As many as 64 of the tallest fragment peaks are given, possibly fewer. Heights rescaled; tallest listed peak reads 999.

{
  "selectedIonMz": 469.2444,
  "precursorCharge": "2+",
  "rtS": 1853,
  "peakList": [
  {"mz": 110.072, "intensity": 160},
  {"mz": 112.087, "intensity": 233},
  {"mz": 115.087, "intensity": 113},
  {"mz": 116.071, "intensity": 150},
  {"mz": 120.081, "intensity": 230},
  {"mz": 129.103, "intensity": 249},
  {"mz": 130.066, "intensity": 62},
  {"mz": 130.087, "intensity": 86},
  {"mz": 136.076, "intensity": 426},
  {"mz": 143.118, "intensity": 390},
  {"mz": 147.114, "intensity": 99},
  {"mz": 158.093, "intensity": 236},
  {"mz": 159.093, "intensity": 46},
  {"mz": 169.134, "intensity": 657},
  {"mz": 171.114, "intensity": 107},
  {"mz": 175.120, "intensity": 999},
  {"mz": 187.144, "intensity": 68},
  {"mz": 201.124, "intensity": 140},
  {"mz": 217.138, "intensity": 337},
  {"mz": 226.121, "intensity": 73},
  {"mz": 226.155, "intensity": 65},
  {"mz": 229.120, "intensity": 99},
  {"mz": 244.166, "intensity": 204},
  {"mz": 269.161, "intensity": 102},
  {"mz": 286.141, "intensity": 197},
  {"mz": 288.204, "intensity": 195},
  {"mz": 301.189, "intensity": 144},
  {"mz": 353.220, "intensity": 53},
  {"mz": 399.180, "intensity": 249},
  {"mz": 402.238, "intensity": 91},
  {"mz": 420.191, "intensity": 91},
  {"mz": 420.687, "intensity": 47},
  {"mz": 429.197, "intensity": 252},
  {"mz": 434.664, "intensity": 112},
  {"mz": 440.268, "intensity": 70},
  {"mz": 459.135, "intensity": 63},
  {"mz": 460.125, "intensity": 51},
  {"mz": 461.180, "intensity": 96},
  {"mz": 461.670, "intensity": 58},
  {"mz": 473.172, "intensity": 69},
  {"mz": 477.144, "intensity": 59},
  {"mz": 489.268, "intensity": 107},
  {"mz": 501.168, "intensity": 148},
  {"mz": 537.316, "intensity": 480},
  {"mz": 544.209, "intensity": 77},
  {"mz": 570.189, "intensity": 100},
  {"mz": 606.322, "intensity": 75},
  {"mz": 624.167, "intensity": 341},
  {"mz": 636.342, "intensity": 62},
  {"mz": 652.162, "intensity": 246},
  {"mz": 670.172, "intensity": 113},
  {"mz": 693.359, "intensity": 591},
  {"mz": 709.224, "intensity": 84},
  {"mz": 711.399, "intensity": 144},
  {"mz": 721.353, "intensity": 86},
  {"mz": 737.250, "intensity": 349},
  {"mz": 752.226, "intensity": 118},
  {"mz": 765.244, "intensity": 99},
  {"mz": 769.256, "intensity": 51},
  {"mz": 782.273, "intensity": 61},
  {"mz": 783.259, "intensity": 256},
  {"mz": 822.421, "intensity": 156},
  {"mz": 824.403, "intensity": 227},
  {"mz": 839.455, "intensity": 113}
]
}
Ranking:
  LMGFSTGPK - 99%
PTMs: none
Elemental formula: C42H68N10O12S
Calculated monoisotopic mass: 936.4739 Da
Error: +0.4 ppm
Bond coverage: 8 of 8
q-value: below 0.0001
Residues whose order the peaks leave open: none
Peak assignments: 147.114 is y1+ | 244.166 is y2+ | 301.189 is y3+ | 402.238 is y4+ | 489.268 is y5+ | 636.342 is y6+ | 693.359 is y7+ | 824.403 is y8+ | 129.103 is y1-H2O+ | 130.087 is y1-NH3+ | 226.155 is y2-H2O+ | 217.138 is a2+ | 120.081 is immonium F

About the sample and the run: Proteins were digested with trypsin. MS/MS fragmentation: HCD.